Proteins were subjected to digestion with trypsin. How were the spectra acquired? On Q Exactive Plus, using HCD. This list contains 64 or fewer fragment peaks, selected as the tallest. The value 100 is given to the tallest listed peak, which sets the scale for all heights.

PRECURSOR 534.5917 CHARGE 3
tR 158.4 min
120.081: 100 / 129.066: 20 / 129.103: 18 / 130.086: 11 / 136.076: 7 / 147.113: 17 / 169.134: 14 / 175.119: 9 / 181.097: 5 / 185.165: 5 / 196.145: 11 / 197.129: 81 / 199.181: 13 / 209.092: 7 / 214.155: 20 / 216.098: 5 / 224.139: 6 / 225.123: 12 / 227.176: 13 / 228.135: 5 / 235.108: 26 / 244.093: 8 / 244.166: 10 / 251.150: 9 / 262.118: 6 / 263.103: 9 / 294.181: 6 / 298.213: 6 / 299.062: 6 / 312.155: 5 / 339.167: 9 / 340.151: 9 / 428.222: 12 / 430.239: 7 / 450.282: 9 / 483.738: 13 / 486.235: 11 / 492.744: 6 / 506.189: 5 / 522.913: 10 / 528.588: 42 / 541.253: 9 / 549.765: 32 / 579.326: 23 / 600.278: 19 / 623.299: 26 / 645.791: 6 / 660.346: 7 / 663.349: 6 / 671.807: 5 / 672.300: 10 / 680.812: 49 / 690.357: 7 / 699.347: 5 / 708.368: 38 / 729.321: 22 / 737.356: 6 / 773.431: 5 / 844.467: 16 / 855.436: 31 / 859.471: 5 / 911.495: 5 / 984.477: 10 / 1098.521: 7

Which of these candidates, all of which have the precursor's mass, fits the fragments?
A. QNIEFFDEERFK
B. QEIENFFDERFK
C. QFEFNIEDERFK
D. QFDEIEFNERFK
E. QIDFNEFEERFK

The peptide is QIDFNEFEERFK (E).

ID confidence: 0.99
Assigned peaks: 120.08 [immonium F], 129.10 [y1-H2O], 130.09 [y1-NH3], 147.11 [y1], 214.16 [a2], 216.10 [NE-CO internal], 224.14 [b2-H2O], 225.12 [b2-NH3], 235.11 [DF-CO internal], 244.09 [NE internal], 262.12 [FN internal], 263.10 [DF internal], 294.18 [y2], 339.17 [b3-H2O], 340.15 [b3-NH3], 428.22 [y6++], 450.28 [y3], 483.74 [y7-H2O++], 486.24 [b4-H2O], 492.74 [y7++], 506.19 [DFNE internal], 528.59 [prec-H2O+++], 541.25 [y8-NH3++], 549.77 [y8++], 579.33 [y4], 600.28 [b5-H2O], 623.30 [y9++], 645.79 [b10-H2O++], 671.81 [y10-H2O++], 672.30 [y10-NH3++], 680.81 [y10++], 690.36 [y5-H2O], 708.37 [y5], 729.32 [b6-H2O], 737.36 [y11++], 855.44 [y6], 984.48 [y7], 1098.52 [y8]